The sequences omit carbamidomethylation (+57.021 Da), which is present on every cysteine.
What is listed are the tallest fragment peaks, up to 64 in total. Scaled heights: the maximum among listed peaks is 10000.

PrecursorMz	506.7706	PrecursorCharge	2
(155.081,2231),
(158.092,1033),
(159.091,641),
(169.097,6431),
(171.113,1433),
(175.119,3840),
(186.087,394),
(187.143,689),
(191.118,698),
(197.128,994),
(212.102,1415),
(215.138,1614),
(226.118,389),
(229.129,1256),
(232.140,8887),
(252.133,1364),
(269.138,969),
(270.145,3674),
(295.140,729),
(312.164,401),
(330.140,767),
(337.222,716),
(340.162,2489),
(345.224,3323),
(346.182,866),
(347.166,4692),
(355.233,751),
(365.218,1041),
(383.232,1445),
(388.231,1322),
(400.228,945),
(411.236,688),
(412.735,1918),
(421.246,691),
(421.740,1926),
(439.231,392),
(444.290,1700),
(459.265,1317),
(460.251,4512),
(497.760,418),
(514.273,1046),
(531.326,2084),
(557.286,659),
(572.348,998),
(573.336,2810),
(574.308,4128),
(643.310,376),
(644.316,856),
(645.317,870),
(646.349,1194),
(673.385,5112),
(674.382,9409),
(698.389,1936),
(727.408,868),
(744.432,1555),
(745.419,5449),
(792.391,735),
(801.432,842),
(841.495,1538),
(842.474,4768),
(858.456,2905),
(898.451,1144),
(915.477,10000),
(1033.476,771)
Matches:
1) PGGQVWNVR (confidence 99%)
Modified residues: none | Molecular formula: C45H69N15O12 | Intensity explained: 26% | Cleavages seen: 7 of 8 | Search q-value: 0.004 | Neutral mass: 1011.527 Da | Residues the ladder does not order: N7-V8
Peaks accounted for: 915.477: y8 | 574.308: y4 | 175.119: y1 | 858.456: y7 | 340.162: b4 | 155.081: b2 | 212.102: b3 | 388.231: y3 | 898.451: y8-NH3 | 158.092: y1-NH3 | 801.432: y6 | 411.236: a5 | 557.286: y4-NH3 | 159.091: imm. W | 497.760: precursor-H2O^2+ | 312.164: a4 | 439.231: b5

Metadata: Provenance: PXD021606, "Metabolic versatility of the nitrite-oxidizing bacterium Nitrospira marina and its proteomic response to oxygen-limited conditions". Sampled organism(s): Nitrospira marina Nb-295. Sample details: strain: Nb-295; material: cells. enzyme=trypsin. Measured on Q Exactive.